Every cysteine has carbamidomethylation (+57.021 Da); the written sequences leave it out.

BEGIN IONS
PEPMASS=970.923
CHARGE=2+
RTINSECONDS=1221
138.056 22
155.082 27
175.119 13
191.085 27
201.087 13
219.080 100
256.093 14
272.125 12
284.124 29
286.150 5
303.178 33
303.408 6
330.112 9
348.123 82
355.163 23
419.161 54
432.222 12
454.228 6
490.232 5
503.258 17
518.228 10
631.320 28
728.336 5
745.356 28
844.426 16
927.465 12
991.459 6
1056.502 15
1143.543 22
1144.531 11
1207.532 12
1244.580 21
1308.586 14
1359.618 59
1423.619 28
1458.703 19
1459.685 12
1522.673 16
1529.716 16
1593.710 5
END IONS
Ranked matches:
#1 M[Oxidation]AEAVDTSEM[Oxidation]VNGAAEQR (very high, 99%)
Modified residues: oxidation on M1 and oxidation on M10; Monoisotopic mass: 1939.8252 Da; Explained intensity: 90%; Backbone bonds with an ion: 14 of 17; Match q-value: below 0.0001; Source protein: Spectrin beta chain (SPTBN1, A0ABI7VQT8); Position in protein: 2143-2160; Protein's organism: Felis catus; Neutral mass: 1939.831 Da
Peak identities:
b2-64 155.082
y1 175.119
a2 191.085
int(AE) 201.087
b2 219.080
int(AEA) 272.125
b3-64 284.124
y2-17 286.150
y2 303.178
b3-18 330.112
b3 348.123
b4-64 355.163
b4 419.161
y3 432.222
b5-64 454.228
a5 490.232
y4 503.258
b5 518.228
y6 631.320
y7-17 728.336
y7 745.356
y8 844.426
y9-64 927.465
y9 991.459
y10-64 1056.502
y11-64 1143.543
y11 1207.532
y12-64 1244.580
y12 1308.586
y13-64 1359.618
y13 1423.619
y14 1522.673
y15-64 1529.716
y15 1593.710

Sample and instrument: Sample from Felis catus. Digest: trypsin. Instrument: Q Exactive HF; fragmentation: HCD.